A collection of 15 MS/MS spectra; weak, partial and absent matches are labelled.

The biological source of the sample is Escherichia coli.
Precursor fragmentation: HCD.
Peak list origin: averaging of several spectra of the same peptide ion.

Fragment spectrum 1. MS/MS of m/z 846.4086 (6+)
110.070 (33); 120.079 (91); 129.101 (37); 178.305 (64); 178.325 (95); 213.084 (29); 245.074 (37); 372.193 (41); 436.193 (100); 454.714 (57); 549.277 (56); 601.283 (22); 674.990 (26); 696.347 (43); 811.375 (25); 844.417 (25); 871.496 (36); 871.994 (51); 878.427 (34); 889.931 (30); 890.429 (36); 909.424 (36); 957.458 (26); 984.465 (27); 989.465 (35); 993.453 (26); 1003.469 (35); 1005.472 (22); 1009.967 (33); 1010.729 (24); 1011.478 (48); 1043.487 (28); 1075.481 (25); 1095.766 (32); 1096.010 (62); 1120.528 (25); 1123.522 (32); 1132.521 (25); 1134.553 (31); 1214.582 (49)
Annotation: 436.193 y3; 120.079 imm(F); 454.714 y7^2; 549.277 y4; 1011.478 y17^2; 696.347 y5; 372.193 y3-CH4SO; 890.429 y7-H2O; 110.070 imm(H); 811.375 y6; 844.417 y7-CH4SO
Proposed sequence: E(pyro)LKDLAC(cam)LGFSADLVM(ox)QSFC(cam)HTAAYPKPVDVNTHHTLPDFIM(ox)NR - low

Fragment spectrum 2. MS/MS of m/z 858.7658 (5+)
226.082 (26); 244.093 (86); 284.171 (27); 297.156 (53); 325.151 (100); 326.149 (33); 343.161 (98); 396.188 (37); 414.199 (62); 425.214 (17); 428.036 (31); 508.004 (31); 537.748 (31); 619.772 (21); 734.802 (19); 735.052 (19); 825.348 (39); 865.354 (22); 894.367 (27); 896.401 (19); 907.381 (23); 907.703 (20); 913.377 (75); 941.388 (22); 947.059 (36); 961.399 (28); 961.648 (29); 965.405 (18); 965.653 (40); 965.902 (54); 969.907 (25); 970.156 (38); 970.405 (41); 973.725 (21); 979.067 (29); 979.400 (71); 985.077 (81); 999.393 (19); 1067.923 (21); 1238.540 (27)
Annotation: 325.151 b3-H2O; 343.161 b3; 244.093 b2; 985.077 y28^3; 913.377 y26^3; 414.199 b4; 396.188 b4-H2O; 947.059 y27^3; 326.149 int(PNN); 537.748 y9^2; 284.171 y2; 1238.540 b12; 894.367 y25^3; 226.082 b2-H2O; 865.354 y24^3; 1067.923 y19^2; 999.393 y18^2; 425.214 int(PNNV)
Proposed sequence: ENVAPNNVDNNGVNTGSGGTMLHSDGSSM(ox)NNDGMTKDEEHK - moderate or ENVAPNNVDNNGVNTGSGGTMLHSDGSSMNNDGM(ox)TKDEEHK - very low
The site of the modification is ambiguous.
Protein: Uncharacterized protein YbgS (ybgS, P0AAV6)

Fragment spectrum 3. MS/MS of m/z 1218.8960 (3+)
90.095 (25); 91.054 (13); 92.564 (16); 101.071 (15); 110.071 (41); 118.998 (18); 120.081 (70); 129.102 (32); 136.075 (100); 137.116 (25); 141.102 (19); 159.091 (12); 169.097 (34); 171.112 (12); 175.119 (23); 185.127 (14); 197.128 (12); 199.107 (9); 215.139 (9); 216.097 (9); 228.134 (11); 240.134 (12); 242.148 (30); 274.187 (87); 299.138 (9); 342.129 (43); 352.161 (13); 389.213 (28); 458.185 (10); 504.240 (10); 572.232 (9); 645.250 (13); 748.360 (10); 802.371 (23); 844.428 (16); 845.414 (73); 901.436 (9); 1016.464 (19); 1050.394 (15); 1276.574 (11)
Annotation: 136.075 imm(Y); 274.187 y2; 845.414 y7; 120.081 imm(F); 342.129 int(PDE); 110.071 imm(H); 389.213 y3; 802.371 b7; 175.119 y1; 1016.464 b9; 101.071 imm(Q); 352.161 int(HVD); 197.128 a2; 228.134 int(IN); 1276.574 b11; 748.360 y6; 504.240 y4; 572.232 int(PPFN(deam)D); 901.436 b8
Proposed sequence: E(pyro)IPDEVHVDPYLCTYYYEINN(deam)QKPPFN(deam)DVR - low or E(pyro)IPDEVHVDPYLCTYYYEIN(deam)NQKPPFN(deam)DVR - very low
The site of the modification is ambiguous.
Protein: Periplasmic oligopeptide-binding protein OppA (oppA, P23843)

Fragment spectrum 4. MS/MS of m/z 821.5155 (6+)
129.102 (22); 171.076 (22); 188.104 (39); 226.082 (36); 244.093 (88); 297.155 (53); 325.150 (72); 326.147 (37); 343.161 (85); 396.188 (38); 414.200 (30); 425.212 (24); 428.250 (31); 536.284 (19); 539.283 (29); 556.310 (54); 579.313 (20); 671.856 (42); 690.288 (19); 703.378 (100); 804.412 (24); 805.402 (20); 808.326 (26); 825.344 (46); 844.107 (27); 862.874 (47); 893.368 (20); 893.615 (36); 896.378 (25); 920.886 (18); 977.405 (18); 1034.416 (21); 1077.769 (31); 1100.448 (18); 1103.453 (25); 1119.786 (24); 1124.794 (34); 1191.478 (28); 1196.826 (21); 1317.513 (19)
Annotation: 244.093 b2; 343.161 b3; 325.150 b3-H2O; 862.874 y14^2; 396.188 b4-H2O; 326.147 int(PNN); 226.082 b2-H2O; 1124.794 y31^3; 414.200 b4; 425.212 int(PNNV); 129.102 y1-H2O; 977.405 y16^2
Proposed sequence: ENVAPNNVDNNGVNTGSGGTMLHSDGSSMNNDGMTKDEEHKNTM(ox)C(cam)K - very low or ENVAPNNVDNNGVNTGSGGTMLHSDGSSMNNDGM(ox)TKDEEHKNTMC(cam)K - very low
The site of the modification is ambiguous.

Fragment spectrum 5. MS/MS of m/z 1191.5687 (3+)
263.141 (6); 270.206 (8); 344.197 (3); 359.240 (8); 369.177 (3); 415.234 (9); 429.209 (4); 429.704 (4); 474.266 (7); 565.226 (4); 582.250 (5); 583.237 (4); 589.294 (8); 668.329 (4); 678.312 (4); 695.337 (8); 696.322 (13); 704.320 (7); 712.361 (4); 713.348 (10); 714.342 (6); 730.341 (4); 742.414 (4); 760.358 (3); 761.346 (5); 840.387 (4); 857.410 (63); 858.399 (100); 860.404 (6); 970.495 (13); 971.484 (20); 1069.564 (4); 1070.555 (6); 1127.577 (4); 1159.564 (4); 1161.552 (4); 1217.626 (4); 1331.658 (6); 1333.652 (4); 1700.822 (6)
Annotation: 858.399 y8; 971.484 y9; 696.322 b7-NH3; 713.348 b7; 415.234 int(PVFA); 359.240 y3; 589.294 y5; 695.337 b7-H2O; 704.320 y6; 474.266 y4; 1070.555 y10; 1700.822 y16; 714.342 b7 iso1; 582.250 b6-H2O; 761.346 y7; 1217.626 y11; 583.237 b6-NH3; 840.387 y8-H2O; 429.704 y8^2; 1127.577 b11; 369.177 int(PDGV); 344.197 int(PVF)
Proposed sequence: EAN(deam)NLGIPVFAIVDTN(deam)SDPDGVDFVIPGN(deam)DDAIR - low or EANN(deam)LGIPVFAIVDTN(deam)SDPDGVDFVIPGN(deam)DDAIR - low
The site of the modification is ambiguous.
Protein: Small ribosomal subunit protein uS2 (rpsB, P0A7V0)

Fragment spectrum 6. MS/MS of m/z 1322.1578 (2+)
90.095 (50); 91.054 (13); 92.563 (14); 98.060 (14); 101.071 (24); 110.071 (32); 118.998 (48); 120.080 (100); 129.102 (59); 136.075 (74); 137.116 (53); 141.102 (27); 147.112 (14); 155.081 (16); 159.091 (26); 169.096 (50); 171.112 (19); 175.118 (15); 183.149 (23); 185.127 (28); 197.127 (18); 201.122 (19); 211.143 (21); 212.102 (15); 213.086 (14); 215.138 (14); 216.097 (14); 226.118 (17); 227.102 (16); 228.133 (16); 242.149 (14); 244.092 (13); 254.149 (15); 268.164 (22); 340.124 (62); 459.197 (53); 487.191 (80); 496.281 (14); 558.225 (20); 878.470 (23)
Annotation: 120.080 imm(F); 487.191 b4; 340.124 b3; 129.102 y1-H2O; 459.197 a4; 268.164 int(PAV); 558.225 b5; 201.122 y2-NH3; 147.112 y1
Proposed sequence: E(pyro)NNFALPAVNCVGTDSINAVLETAAK - low

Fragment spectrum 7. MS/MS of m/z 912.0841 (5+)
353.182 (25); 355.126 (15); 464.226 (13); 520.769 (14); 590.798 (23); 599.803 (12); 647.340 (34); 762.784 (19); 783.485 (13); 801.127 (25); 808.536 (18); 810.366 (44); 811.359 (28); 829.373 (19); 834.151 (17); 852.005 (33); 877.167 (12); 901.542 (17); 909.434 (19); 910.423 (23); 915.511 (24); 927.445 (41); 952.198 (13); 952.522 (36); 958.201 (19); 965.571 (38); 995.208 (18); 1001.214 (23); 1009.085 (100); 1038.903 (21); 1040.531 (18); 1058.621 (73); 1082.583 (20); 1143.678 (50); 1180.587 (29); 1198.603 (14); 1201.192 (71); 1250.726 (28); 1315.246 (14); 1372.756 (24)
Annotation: 1009.085 y19^2; 1058.621 y20^2; 1201.192 y23^2; 1143.678 y22^2; 810.366 b7-H2O; 927.445 b8; 965.571 y18^2; 852.005 y15^2; 1180.587 b11-H2O; 811.359 b7-NH3; 1250.726 y24^2; 801.127 y23^3; 353.182 b3-H2O; 915.511 y26^3; 1372.756 y26^2; 910.423 b8-NH3; 1001.214 y28^3; 1038.903 y29^3; 1082.583 y30^3; 958.201 y27^3; 909.434 b8-H2O; 762.784 y22^3; 808.536 y7; 1040.531 b9; 901.542 y16^2; 834.151 y24^3; 1315.246 y25^2; 1198.603 b11; 783.485 y14^2; 877.167 y25^3
Proposed sequence: EQLEDNVVLGTLMLEQDEVDGLVSGAVHTTANTIRPPLQLIK - high
Elemental formula: C198H331N53O67S
Cleavages seen: 19 of 41
Protein: Phosphate acetyltransferase (pta, P0A9M8)
Residues the ladder does not order: E1-V8, G10-T11, G21-L22, G25-A26, T29-R35, P36-K42

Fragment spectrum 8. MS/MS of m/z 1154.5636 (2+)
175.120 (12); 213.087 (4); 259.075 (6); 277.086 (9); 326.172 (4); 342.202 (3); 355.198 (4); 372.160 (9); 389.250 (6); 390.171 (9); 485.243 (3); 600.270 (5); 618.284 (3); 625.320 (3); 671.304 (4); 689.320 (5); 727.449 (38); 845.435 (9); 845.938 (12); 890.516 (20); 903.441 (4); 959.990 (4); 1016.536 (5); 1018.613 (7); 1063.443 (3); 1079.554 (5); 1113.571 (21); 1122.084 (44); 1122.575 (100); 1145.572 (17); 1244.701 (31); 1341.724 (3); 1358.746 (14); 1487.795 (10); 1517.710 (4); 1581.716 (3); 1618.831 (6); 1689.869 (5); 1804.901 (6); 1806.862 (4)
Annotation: 1122.575 precursor-CH4SO^2; 727.449 y6; 1244.701 y10; 890.516 y7; 1145.572 precursor-H2O^2; 175.120 y1; 845.938 y14^2; 277.086 b2; 390.171 b3; 372.160 b3-H2O; 1018.613 y8; 259.075 b2-H2O; 389.250 y3; 1016.536 y17^2; 689.320 b6; 600.270 b5-H2O; 903.441 y15^2; 326.172 b3-CH4SO; 959.990 y16^2; 671.304 b6-H2O; 1517.710 b13-CH4SO; 355.198 int(PEK); 213.087 b2-CH4SO; 625.320 b6-CH4SO; 1581.716 b13; 1341.724 y11-H2O; 485.243 b4-H2O; 342.202 int(LLD); 618.284 b5
Proposed sequence: EM(ox)LLDAMEN(deam)PEKYPQLTIR - very high
Elemental formula: C100H162N24O34S2
Cleavages seen: 11 of 18
Protein: Formate acetyltransferase 1 (pflB, P09373)
Residues the ladder does not order: E1-M2, M7-N9, P10-E11, P14-L16, T17-I18

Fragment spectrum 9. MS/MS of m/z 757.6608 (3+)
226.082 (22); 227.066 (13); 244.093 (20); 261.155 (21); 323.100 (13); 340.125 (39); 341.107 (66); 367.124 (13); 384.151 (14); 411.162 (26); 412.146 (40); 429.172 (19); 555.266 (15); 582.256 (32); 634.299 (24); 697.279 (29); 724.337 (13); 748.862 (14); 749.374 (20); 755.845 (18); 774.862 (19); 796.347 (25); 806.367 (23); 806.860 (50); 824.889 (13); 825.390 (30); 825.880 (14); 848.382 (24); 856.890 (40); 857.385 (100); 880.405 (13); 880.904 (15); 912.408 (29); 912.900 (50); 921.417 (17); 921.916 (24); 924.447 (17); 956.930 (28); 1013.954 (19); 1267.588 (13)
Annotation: 857.385 y16^2; 341.107 b3-H2O; 912.900 y17-NH3^2; 806.860 y15^2; 412.146 b4-H2O; 582.256 y5; 825.390 y16-CH4SO^2; 912.408 y17-H2O^2; 697.279 y6; 956.930 y18^2; 796.347 y7; 634.299 y12^2; 921.916 y17^2 iso1; 848.382 y16-H2O^2; 226.082 b2-H2O; 261.155 y2; 244.093 b2; 429.172 int(NN(deam)AQ); 774.862 y15-CH4SO^2; 924.447 y8; 921.417 y17^2; 555.266 y10^2; 825.880 y16-CH4SO^2 iso1; 1267.588 y12; 227.066 b2-NH3
Proposed sequence: ENN(deam)AQTTN(deam)ESAGQKVDSSM(ox)NK - low or EN(deam)NAQTTN(deam)ESAGQKVDSSM(ox)NK - low
The site of the modification is ambiguous.
Protein: Osmotically-inducible protein Y (osmY, P0AFH8)

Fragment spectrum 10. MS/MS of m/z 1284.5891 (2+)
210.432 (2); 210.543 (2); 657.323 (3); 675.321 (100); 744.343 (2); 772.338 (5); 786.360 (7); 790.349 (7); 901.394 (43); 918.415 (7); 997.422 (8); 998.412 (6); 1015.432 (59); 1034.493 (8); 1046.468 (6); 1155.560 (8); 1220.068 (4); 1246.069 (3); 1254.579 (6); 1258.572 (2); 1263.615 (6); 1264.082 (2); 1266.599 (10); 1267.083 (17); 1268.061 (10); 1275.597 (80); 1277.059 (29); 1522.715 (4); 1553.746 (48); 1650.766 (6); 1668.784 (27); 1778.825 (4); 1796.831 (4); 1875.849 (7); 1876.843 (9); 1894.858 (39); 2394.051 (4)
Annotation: 675.321 y5; 1275.597 precursor-H2O^2; 1015.432 b8; 1553.746 y12; 901.394 y7-NH3; 1894.858 y15-NH3; 1668.784 y13; 1876.843 b15-NH3; 1034.493 y16^2; 1155.560 y18^2; 997.422 b8-H2O; 1875.849 b15-H2O; 786.360 b6; 790.349 y6; 918.415 y7; 1046.468 y8; 1650.766 b13; 998.412 b8-NH3; 772.338 y6-H2O; 1522.715 b12; 2394.051 b19; 1220.068 y19^2; 1778.825 b14; 657.323 b5
Proposed sequence: EELERENN(deam)HLKEQQN(deam)GWQER - very high
Elemental formula: C106H162N34O41
Cleavages seen: 12 of 19
Protein: Cell division protein ZapB (zapB, P0AF36)
Residues the ladder does not order: L3-E4, H9-E12, G16-E19

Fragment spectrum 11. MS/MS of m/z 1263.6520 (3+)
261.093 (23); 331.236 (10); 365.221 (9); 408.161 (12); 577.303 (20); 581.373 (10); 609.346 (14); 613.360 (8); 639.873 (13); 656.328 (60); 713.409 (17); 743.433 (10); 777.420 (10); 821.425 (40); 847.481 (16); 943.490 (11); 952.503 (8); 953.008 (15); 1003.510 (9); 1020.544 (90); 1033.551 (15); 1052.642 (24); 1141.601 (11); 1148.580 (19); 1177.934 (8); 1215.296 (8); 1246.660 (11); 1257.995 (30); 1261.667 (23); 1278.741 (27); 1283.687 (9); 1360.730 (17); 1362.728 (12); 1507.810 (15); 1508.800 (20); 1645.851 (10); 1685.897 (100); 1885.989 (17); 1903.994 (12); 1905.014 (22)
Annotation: 821.425 b15-NH3^2; 1257.995 precursor-NH3^3; 1261.667 y11; 1905.014 y17 iso1; 1508.800 y13 iso1; 577.303 b11-H2O^2; 1148.580 y10; 1360.730 y12; 1885.989 b18; 847.481 y7; 1033.551 y9; 1507.810 y13; 953.008 y17^2 iso1; 1903.994 y17; 943.490 b18^2; 1141.601 b22^2; 331.236 y3; 581.373 y5; 952.503 y17^2; 613.360 b5
Proposed sequence: ELEKLEN(deam)SLGGIKDMGGLPDALFVIDADHEHIAIK - high
Elemental formula: C168H270N42O55S
Cleavages seen: 10 of 34
Protein: Small ribosomal subunit protein uS2 (rpsB, P0A7V0)
Residues the ladder does not order: E1-L5, E6-L18, P19-L22, A27-D28, H29-E30, H31-I32, A33-K35

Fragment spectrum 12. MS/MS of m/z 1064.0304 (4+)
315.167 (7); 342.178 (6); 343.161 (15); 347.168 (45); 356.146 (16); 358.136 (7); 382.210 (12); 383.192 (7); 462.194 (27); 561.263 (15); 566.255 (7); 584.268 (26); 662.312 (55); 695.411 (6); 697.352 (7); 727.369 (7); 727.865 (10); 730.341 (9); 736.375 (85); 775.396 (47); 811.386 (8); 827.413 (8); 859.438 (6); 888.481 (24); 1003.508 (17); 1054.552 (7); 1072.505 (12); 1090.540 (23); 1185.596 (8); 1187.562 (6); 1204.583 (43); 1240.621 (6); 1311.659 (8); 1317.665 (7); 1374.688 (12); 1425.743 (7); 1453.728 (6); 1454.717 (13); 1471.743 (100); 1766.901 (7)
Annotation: 1471.743 y14; 736.375 y14^2; 662.312 y6; 775.396 y7; 347.168 y3; 1204.583 y11; 462.194 y4; 584.268 int(PGINSD); 888.481 y8; 1090.540 y10; 1003.508 y9; 356.146 int(PEE); 561.263 y5; 343.161 b3; 1454.717 y14-NH3; 382.210 int(PGIN); 1072.505 b9; 1374.688 y13; 727.865 y14-NH3^2; 730.341 int(PEELNF); 827.413 b15^2; 811.386 b7; 727.369 y14-H2O^2; 1766.901 b16; 383.192 int(PVAD); 358.136 int(GENG); 315.167 a3; 1317.665 y12; 1453.728 y14-H2O; 342.178 int(NGGL); 1187.562 y11-NH3
Proposed sequence: DNLPEELNFKPVADAIFNGGLVGENGAPGINSDIITVDGDR - high
Elemental formula: C185H290N50O65
Cleavages seen: 17 of 40
Protein: Periplasmic chaperone PpiD (ppiD, P0ADY1)
Residues the ladder does not order: D1-L3, P4-L7, N8-F9, K10-A15, F17-A27, G39-R41

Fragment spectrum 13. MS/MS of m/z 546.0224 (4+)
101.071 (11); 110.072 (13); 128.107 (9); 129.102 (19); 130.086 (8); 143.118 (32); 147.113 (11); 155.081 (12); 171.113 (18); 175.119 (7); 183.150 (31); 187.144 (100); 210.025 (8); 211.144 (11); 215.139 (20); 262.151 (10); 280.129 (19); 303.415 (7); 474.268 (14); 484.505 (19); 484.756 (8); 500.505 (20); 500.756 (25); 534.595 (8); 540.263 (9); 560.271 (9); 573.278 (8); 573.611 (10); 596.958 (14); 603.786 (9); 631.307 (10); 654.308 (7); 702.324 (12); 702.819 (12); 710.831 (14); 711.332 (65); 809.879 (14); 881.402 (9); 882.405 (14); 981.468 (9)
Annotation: 500.756 y17^4 iso1; 500.505 y17^4; 129.102 y1-H2O; 280.129 b3; 809.879 y13^2; 596.958 y15^3; 110.072 imm(H); 155.081 a2; 101.071 imm(Q); 147.113 y1; 631.307 y10^2; 573.611 y14^3 iso1; 573.278 y14^3; 130.086 y1-NH3
Proposed sequence: E(pyro)APLAVELDHDKVM(ox)NM(ox)QVK - high
Elemental formula: C93H153N25O31S2
Cleavages seen: 7 of 18
Residues the ladder does not order: E1-A2, E7-D9, H10-V18

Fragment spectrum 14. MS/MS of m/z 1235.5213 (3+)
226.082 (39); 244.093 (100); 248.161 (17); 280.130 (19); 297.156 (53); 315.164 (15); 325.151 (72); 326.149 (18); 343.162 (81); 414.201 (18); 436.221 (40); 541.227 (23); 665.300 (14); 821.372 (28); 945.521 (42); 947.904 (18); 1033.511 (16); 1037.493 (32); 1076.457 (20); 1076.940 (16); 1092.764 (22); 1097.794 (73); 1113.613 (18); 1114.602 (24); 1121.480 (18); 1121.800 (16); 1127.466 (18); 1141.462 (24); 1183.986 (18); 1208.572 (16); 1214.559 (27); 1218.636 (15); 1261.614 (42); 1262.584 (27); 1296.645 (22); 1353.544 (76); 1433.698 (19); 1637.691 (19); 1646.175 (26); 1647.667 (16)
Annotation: 244.093 b2; 343.162 b3; 1353.544 y13; 325.151 b3-H2O; 436.221 y4; 226.082 b2-H2O; 821.372 b8-NH3; 1646.175 y32^2; 1141.462 y11; 1183.986 y23^2; 414.201 b4; 326.149 int(PNN); 1121.480 y33^3; 248.161 y2; 1121.800 y33^3 iso1; 315.164 a3
Proposed sequence: ENVAPNNVDNN(deam)GVNTGSDGTMLHPDGSSMNNDGMTK - low or ENVAPN(deam)NVDNNGVNTGSDGTMLHPDGSSMNNDGMTK - very low or ENVAPNN(deam)VDNNGVNTGSDGTMLHPDGSSMNNDGMTK - very low or ENVAPNNVDN(deam)NGVNTGSDGTMLHPDGSSMNNDGMTK - very low
The site of the modification is ambiguous.

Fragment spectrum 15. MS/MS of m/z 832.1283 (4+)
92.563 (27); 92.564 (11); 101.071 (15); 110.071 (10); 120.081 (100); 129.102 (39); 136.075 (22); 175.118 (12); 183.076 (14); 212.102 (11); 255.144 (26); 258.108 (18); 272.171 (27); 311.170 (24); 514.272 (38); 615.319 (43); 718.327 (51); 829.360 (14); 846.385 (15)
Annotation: 120.081 imm(F); 718.327 y7; 615.319 y6; 514.272 y5; 272.171 y2; 255.144 y2-NH3; 258.108 b3; 101.071 imm(Q); 846.385 y8; 183.076 b2-H2O; 829.360 y8-NH3; 175.118 y1; 212.102 int(NP)
Proposed sequence: EAGVQEADFLANVDKLSEDAFDDQCTGANPR - low